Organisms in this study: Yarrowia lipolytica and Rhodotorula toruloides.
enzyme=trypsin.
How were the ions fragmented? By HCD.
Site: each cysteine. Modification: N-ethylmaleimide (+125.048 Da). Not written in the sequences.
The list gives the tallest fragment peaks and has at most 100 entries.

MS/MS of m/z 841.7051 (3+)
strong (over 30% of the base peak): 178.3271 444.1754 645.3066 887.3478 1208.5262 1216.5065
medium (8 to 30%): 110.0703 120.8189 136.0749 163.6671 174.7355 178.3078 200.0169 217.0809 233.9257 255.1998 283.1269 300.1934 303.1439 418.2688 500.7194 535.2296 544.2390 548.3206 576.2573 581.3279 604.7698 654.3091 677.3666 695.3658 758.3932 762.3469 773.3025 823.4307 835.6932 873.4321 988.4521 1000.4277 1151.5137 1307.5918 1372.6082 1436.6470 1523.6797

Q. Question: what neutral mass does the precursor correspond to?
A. Taking the proton mass 1.00728 off the m/z and then multiplying by 3 gives 2522.093 Da.

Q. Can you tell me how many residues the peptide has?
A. 21 residues in total.

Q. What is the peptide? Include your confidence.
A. REDEENNLSEVGYDDIGGCRK, confident

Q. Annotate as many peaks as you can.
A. y10 (1208.5262); b10 (1216.5065); b7 (887.3478); y5 (645.3066); b7(2+) (444.1754); y11(2+) (654.3091); b8 (1000.4277); y9 (1151.5137); y11 (1307.5918); y8 (988.4521); b6 (773.3025); y6 (758.3932); y13 (1523.6797); imm(Y) (136.0749); y7 (873.4321); y10(2+) (604.7698); y9(2+) (576.2573); parent-18(3+) (835.6932); y12 (1436.6470); b12 (1372.6082); b9-18(2+) (535.2296); b8(2+) (500.7194); y13(2+) (762.3469); SE internal (217.0809); b9(2+) (544.2390)